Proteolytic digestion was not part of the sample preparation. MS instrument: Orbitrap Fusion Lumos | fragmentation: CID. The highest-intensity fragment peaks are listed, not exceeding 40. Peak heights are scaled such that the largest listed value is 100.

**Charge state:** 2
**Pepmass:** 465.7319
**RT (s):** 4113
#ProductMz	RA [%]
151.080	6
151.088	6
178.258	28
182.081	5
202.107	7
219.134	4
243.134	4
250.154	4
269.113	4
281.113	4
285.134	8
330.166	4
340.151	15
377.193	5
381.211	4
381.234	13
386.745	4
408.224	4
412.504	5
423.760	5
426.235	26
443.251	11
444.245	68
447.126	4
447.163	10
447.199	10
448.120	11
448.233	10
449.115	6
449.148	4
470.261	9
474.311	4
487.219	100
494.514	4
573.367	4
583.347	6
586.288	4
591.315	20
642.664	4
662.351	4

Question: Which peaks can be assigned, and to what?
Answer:
y1 182.08
y2 269.11
y3 340.15
y4 487.22
y5 586.29
b5 444.25
b6 591.32
b7 662.35
b5-H2O 426.24

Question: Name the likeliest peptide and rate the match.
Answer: GSLSVFASY (95%)

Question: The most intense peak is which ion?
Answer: At m/z 487.219: y4, corresponding to the last 4 residues (FASY), charge 1+.

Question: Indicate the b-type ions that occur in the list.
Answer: b5, b6 and b7.

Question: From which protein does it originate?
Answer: Transmembrane protein 180 (MFSD13A, Q14CX5), residues 173 to 181.